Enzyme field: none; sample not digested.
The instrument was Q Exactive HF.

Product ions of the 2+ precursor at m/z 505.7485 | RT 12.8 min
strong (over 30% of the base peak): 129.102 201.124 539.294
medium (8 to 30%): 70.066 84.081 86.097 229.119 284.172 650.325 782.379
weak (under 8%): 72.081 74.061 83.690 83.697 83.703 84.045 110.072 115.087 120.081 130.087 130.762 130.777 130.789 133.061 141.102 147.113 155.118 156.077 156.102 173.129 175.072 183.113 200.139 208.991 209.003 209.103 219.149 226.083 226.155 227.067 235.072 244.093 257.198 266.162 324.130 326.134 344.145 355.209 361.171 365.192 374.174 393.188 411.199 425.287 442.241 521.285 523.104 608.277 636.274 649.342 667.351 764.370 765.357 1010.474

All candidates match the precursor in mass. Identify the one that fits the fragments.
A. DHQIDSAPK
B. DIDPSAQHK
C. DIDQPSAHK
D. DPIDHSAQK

The answer is DIDQPSAHK, option C. A count of matched b and y ions gives 1 for A, 6 for B, 9 for C and 1 for D.

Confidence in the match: firm, 99%
Fragment ions: y1 at 147.113 | y2 at 284.172 | y3 at 355.209 | y4 at 442.241 | y5 at 539.294 | y6 at 667.351 | y7 at 782.379 | b2 at 229.119 | b3 at 344.145 | y1-H2O at 129.102 | y1-NH3 at 130.087 | y2-H2O at 266.162 | y5-H2O at 521.285 | y6-H2O at 649.342 | y6-NH3 at 650.325 | y7-H2O at 764.370 | y7-NH3 at 765.357 | b3-H2O at 326.134 | a2 at 201.124 | int. AH at 209.103 | int. DQ at 244.093 | int. PSAH at 393.188 | immonium P at 70.066 | immonium Q-NH3 at 84.045 | immonium K-NH3 at 84.081 | immonium L/I at 86.097 | immonium H at 110.072